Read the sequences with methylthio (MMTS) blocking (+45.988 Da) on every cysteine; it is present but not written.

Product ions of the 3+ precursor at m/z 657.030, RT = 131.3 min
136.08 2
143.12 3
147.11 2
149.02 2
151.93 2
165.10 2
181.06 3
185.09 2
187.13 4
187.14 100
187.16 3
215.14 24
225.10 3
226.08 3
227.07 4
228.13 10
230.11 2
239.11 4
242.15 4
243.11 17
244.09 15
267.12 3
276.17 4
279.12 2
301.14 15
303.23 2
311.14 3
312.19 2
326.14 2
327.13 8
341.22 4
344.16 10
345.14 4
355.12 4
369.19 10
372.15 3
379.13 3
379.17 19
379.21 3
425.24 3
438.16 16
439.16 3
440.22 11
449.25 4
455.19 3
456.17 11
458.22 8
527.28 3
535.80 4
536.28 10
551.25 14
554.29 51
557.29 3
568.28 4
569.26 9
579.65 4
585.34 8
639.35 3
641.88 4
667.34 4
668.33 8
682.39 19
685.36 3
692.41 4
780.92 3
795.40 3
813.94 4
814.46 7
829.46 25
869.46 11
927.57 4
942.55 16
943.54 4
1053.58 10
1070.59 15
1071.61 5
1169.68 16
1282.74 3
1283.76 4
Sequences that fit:
- TLQDQTLVQIFKPLTHS [high]
Modified residues: none; Molecular formula: C89H145N23O27; Intensity explained: 70%; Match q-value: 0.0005; From protein: PHD finger protein 3 (PHF3, Q92576); Cleavage: one end was not made by the enzyme; Order not fixed by the main ion series: T1-L2, P13-L14, H16-S17
Identified fragments:
ion	m/z
y2	243.11
y3	344.16
y5	554.29
y6	682.39
y7	829.46
y8	942.55
y9	1070.59
y9^2+	535.80
y10	1169.68
y10^2+	585.34
y11	1282.74
y11^2+	641.88
y12^2+	692.41
y14^2+	813.94
b2	215.14
b4	458.22
y2-H2O	225.10
y3-H2O	326.14
y5-H2O	536.28
y9-NH3	1053.58
y9-NH3^2+	527.28
y15-NH3^2+	869.46
b4-H2O	440.22
b5-H2O	568.28
b5-NH3	569.26
a2	187.14
int VQ	228.13
int QT	230.11
int TH	239.11
int LQ	242.15
int QD	244.09
int FK	276.17
int PLT	312.19
int DQT-H2O	327.13
int LVQ	341.22
int DQT	345.14
int QDQ	372.15
int PLTH	449.25
y11 M+1	1283.76

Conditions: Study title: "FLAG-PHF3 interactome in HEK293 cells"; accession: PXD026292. In terms of species, the sample is from Homo sapiens. Conditions of this sample: strain: HEK293T; material: cells (anti-FLAG immunoprecipitate); time: 48 h after transfection; extract: glycine eluate, trypsin digest. The protease here was trypsin. The fragmentation method was HCD, and the measurements were made on Q Exactive.